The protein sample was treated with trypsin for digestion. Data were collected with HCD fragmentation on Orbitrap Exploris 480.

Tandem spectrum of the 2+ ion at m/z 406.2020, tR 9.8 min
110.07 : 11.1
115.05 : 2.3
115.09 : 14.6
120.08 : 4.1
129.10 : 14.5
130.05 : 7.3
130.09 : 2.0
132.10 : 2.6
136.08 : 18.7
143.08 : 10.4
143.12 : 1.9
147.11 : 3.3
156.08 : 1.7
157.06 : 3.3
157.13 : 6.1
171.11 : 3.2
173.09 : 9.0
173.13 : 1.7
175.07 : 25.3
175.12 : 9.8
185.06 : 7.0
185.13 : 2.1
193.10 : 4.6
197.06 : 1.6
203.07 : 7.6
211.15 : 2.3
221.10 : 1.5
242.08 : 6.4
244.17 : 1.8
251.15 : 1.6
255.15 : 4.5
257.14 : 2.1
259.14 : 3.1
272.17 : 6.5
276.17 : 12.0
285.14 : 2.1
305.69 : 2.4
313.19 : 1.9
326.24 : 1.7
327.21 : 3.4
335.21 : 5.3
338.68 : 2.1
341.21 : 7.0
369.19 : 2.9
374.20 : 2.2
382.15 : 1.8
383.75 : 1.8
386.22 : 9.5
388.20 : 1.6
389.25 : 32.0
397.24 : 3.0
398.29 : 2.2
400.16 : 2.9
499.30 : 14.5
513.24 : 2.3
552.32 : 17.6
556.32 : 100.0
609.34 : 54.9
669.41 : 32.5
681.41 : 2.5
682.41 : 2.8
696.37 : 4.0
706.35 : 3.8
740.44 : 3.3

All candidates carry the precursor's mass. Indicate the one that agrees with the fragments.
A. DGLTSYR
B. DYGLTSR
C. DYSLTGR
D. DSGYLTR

DSGYLTR, option D. Matched b and y ions by option: 2 for A, 2 for B, 2 for C and 7 for D.

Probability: 0.99
Marked peaks: Y immonium = 136.08, a2 = 175.07, y1 = 175.12, b2-18 = 185.06, b2 = 203.07, b3-18 = 242.08, y2-17 = 259.14, y2 = 276.17, y3 = 389.25, y4 = 552.32, y5 = 609.34, y6 = 696.37